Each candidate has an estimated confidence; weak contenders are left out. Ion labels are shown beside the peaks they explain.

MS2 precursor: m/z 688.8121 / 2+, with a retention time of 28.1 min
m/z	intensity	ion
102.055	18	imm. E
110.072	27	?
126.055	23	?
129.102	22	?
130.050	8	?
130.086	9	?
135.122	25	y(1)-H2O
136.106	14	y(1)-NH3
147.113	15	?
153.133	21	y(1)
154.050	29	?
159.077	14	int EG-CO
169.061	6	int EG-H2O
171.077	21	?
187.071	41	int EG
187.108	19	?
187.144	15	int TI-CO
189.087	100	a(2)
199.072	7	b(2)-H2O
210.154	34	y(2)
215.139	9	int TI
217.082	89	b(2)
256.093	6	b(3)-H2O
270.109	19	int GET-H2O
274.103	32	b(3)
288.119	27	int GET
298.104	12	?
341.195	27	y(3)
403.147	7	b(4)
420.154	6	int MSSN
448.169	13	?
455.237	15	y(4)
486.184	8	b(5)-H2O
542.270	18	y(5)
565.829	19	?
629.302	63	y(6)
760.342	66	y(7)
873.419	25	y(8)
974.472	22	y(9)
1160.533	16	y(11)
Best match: SEGETIMSSNMGK[Label:13C(6)] [99%]
Chemical formula: C47[13C]6H91N15O23S2
Calculated monoisotopic mass: 1375.6055 Da
Intensity explained: 78%
Bond coverage: 11 of 12
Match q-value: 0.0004
Taxon: Mus musculus
Neutral mass: 1375.610 Da
Order taken from the database: S1-E2

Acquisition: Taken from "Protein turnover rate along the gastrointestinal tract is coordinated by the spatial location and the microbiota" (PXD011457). Organism: Mus musculus. The sample: treatment: germ-free. The peptides come from proteins digested with trypsin. Fragmentation: HCD.